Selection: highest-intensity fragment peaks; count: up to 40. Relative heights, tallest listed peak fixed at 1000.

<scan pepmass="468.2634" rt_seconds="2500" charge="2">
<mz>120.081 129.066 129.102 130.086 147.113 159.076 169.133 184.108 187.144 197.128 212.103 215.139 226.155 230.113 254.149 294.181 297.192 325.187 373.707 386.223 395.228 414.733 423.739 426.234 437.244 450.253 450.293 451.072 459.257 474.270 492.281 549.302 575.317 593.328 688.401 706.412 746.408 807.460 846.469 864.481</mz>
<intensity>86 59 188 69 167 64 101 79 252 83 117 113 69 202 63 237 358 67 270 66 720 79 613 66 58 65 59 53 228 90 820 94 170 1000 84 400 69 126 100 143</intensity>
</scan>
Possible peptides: {"AGTLTPTFK": "very strong"}
Formula: C43H70N10O13
Calculated monoisotopic mass: 934.5124 Da
Precursor error: -0.1 ppm
Explained intensity: 81%
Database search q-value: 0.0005
Neutral mass: 934.512 Da
Fragment assignments:
y1: 147.113
y2: 294.181
y3: 395.228
y4: 492.281
y5: 593.328
y6: 706.412
y7: 807.460
y8: 864.481
b2: 129.066
b3: 230.113
y1-H2O: 129.102
y1-NH3: 130.086
y4-H2O: 474.270
y5-H2O: 575.317
y6-H2O: 688.401
y8-H2O: 846.469
y8-H2O^2: 423.739
b3-H2O: 212.103
b4-H2O: 325.187
b5-H2O: 426.234
p-H2O^2: 459.257
int. GT: 159.076
int. TL-CO: 187.144
int. TL-H2O: 197.128
int. TL: 215.139
F immonium: 120.081

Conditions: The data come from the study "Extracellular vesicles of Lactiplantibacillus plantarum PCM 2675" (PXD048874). Sample details: organism: Lactiplantibacillus plantarum; strain: PCM 2675; material: extracellular vesicles; medium: MRS agar. The enzyme used for digestion was trypsin. Spectra from Q Exactive HF.